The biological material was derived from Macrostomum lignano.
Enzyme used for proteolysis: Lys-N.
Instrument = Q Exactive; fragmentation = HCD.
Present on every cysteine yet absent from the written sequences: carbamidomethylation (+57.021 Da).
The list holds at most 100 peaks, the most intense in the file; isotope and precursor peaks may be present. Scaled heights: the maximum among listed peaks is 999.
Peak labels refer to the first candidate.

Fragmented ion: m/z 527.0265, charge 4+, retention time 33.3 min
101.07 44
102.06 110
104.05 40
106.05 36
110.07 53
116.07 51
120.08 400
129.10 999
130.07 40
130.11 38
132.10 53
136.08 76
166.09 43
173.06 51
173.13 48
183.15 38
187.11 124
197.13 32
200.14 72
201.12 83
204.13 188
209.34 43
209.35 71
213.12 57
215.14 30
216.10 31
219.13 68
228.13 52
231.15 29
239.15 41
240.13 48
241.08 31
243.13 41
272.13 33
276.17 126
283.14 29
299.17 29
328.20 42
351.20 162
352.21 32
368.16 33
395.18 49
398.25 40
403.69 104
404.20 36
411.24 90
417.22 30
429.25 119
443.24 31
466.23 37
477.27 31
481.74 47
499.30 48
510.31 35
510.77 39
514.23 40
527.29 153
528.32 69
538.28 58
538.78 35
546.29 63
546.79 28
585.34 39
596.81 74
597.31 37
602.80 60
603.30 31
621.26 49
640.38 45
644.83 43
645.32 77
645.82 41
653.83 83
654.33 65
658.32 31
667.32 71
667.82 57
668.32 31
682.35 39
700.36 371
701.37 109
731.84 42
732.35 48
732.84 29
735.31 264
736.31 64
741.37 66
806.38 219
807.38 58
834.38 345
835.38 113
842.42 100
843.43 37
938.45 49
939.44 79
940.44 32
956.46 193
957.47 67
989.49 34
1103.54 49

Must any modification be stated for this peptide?
No modifications to list.

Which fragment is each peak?
101.07  imm Q
104.05  imm M
120.08  imm F
187.11  y2-NH3
204.13  y2
239.15  b2-H2O
240.13  b2-NH3
272.13  internal VGD
328.20  b3
351.20  y3
352.21  y3 iso1
411.24  b4-H2O
429.25  b4
443.24  internal NTAR
466.23  y4
510.31  b5-H2O
510.77  y9++
514.23  internal PGMLD
546.29  y10++
546.79  y10++ iso1
585.34  b6
596.81  y11++
597.31  y11++ iso1
644.83  y12-H2O++
645.32  y12-NH3++
645.82  y12-NH3++ iso1
653.83  y12++
654.33  y12++ iso1
682.35  b7-H2O
700.36  b7
701.37  b7 iso1

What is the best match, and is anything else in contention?
KQATVGDVNTARPGMLDFKG
Confidence: 99%

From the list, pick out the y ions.
y2, y3, y4, y9, y10, y11 and y12.

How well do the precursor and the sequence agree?
The deviation from the calculated m/z of 527.0257 is +1.6 ppm.

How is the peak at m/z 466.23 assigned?
Peak m/z 466.23 -> y4: the last 4 residues (DFKG), charge 1+.

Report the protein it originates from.
ACB domain-containing protein (BOX15_Mlig011452g1, A0A267GI81), residues 30 to 49.